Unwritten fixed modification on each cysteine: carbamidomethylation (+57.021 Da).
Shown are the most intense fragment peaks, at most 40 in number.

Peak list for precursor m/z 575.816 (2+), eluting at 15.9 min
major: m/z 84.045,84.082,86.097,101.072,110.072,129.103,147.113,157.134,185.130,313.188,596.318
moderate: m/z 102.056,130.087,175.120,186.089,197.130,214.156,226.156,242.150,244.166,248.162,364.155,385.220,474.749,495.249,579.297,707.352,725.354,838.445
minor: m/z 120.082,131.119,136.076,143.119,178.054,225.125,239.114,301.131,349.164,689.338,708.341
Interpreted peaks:
84.045	imm. E-18
84.082	imm. K-17
86.097	imm. L/I
101.072	imm. Q
102.056	imm. E
110.072	imm. H
129.103	y1-18
130.087	y1-17
147.113	y1
157.134	a2
185.130	b2
214.156	internal LQ-28
239.114	internal HT
242.150	internal LQ
248.162	y2
313.188	b3
349.164	internal PNH
385.220	y3
474.749	y8-18^2
579.297	y5-17
596.318	y5
707.352	y6-18
708.341	y6-17
725.354	y6
838.445	y7
Best candidate: ALQIEPNHTK - 0.99
Molecular formula: C50H83N15O16
From protein: RNA polymerase alpha subunit C-terminal domain-containing protein (KsCSTR_05280, Q1Q053)
Observed mass: 1149.617 Da
Residues whose order the peaks leave open: A1-L2, P6-N7

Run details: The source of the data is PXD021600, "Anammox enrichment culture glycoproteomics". Species listed for the study: Candidatus Kuenenia stuttgartensis and Candidatus Brocadia sapporoensis. Experimental condition: material: enrichment culture biomass. Digestion enzyme: trypsin. Mass spectrometer: Q Exactive. Fragmentation method: HCD.